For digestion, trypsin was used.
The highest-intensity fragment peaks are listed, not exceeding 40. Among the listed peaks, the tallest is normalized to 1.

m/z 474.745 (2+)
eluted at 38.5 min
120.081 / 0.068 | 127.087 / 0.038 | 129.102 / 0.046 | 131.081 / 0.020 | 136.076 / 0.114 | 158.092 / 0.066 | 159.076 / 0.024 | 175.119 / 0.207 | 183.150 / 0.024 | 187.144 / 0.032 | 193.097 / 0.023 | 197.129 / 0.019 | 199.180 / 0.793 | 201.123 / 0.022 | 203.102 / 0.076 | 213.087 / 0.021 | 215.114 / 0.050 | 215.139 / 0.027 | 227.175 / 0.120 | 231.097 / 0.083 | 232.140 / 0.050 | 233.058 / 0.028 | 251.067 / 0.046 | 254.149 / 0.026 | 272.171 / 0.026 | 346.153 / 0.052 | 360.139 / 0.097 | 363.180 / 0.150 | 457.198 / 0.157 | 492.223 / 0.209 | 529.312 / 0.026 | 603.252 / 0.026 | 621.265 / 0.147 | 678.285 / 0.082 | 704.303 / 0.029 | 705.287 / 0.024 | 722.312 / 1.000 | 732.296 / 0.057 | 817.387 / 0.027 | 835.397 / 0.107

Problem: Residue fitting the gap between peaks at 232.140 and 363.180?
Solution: The gap amounts to 131.040; the matching residue is methionine (M) at residue mass 131.040.

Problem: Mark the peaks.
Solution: 175.12 (y1 +R), 232.14 (y2 +G), 363.18 (y3 +M), 492.22 (y4 +E), 621.27 (y5 +E), 722.31 (y6 +T), 835.40 (y7 +I), 227.18 (b2 +LI), 158.09 (y1-NH3), 215.11 (y2-NH3), 346.15 (y3-NH3), 603.25 (y5-H2O), 704.30 (y6-H2O), 705.29 (y6-NH3), 817.39 (y7-H2O), 199.18 (a2), 187.14 (internal IT-CO), 197.13 (internal IT-H2O), 203.10 (internal TE-CO), 213.09 (internal TE-H2O), 215.14 (internal IT), 231.10 (internal TE), 360.14 (internal TEE)

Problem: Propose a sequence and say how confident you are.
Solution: LITEEMGR
Confidence: 0.99

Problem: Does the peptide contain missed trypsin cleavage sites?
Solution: No site was missed.

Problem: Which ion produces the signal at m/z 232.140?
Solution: m/z: 232.140 | Ion: y2 | Description: the last 2 residues (GR), charge 1+

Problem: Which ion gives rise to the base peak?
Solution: m/z 722.312 = y6; the last 6 residues (TEEMGR), charge 1+.